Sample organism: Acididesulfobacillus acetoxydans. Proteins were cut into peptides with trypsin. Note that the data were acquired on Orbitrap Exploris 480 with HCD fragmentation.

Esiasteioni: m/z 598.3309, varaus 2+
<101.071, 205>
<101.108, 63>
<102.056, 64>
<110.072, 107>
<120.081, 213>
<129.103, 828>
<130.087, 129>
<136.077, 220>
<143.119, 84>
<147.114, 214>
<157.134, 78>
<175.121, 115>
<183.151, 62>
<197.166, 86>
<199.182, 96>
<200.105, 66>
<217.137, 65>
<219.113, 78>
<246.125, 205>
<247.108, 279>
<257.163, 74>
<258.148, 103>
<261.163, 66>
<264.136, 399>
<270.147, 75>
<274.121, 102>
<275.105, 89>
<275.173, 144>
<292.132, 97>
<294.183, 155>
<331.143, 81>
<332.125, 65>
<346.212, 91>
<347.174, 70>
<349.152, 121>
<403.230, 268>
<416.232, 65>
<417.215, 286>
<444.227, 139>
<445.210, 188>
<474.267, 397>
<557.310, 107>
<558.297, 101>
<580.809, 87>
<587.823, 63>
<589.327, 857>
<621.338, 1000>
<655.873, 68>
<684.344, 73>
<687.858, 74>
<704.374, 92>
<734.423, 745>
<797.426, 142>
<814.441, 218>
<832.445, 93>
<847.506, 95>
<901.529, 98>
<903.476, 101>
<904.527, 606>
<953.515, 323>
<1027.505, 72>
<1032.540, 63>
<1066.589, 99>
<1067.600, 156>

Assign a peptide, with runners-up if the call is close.
1. QYGLIFAGAQK - 0.99

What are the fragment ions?
| m/z | ion |
|---|---|
| 101.071 | a1+ |
| 101.108 | imm. K |
| 120.081 | imm. F |
| 129.103 | y1-H2O+ |
| 130.087 | y1-NH3+ |
| 136.077 | imm. Y |
| 147.114 | y1+ |
| 200.105 | int(AQ) |
| 219.113 | int(FA) |
| 257.163 | y2-H2O+ |
| 258.148 | y2-NH3+ |
| 261.163 | int(IF) |
| 264.136 | a2+ |
| 274.121 | b2-H2O+ |
| 275.105 | b2-NH3+ |
| 275.173 | y2+ |
| 292.132 | b2+ |
| 331.143 | b3-H2O+ |
| 332.125 | b3-NH3+ |
| 346.212 | y3+ |
| 347.174 | int(FAGA) |
| 349.152 | b3+ |
| 403.230 | y4+ |
| 444.227 | b4-H2O+ |
| 445.210 | b4-NH3+ |
| 474.267 | y5+ |
| 557.310 | b5-H2O+ |
| 558.297 | b5-NH3+ |
| 589.327 | parent-H2O++ |
| 621.338 | y6+ |
| 704.374 | b6-H2O+ |
| 734.423 | y7+ |
| 832.445 | b8-H2O+ |
| 847.506 | y8+ |
| 903.476 | b9-H2O+ |
| 904.527 | y9+ |
| 1067.600 | y10+ |